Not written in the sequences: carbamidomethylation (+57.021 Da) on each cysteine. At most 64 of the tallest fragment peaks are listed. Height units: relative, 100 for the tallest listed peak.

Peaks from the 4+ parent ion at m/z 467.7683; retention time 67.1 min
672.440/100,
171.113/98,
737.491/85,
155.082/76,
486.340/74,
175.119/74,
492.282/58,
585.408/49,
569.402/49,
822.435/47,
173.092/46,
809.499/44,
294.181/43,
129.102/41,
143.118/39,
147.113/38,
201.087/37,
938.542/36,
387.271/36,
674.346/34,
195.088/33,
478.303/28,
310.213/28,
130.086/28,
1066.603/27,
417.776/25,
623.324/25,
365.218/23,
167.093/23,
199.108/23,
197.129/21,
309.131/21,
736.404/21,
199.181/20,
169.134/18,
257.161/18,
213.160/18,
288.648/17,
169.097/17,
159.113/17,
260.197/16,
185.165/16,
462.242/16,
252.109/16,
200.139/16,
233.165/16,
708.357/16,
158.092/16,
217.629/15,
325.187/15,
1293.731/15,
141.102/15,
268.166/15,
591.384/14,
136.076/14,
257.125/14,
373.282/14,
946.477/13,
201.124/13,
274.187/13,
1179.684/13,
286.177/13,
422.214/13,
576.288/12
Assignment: IPGIGHNLQEHSVVLVR
Posterior probability: 99%
Could also be: none found
Molecular formula: C83H138N26O23 | Explained intensity: 32% | Bond coverage: 12 of 16 | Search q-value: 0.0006 | Species: Staphylococcus aureus | Precursor neutral mass: 1867.044 Da
Labelled peaks: 158.092 is y1-17; 175.119 is y1; 257.161 is y2-17; 268.166 is b3; 274.187 is y2; 286.177 is internal-SVV; 309.131 is internal-GHN; 325.187 is internal-PGIG; 387.271 is y3; 422.214 is internal-IGHN; 486.340 is y4; 576.288 is internal-PGIGHN; 585.408 is y5; 672.440 is y6; 809.499 is y7; 938.542 is y8; 1066.603 is y9; 1179.684 is y10; 1293.731 is y11

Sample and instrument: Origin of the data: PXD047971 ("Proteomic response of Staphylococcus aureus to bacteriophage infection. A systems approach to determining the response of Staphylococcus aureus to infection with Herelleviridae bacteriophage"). The sample comes from Staphylococcus aureus. Conditions of this sample: strain: SA191REV (sequence type 239); material: cells; medium: LB. Digestion was done with trypsin. MS/MS acquired on Q Exactive HF.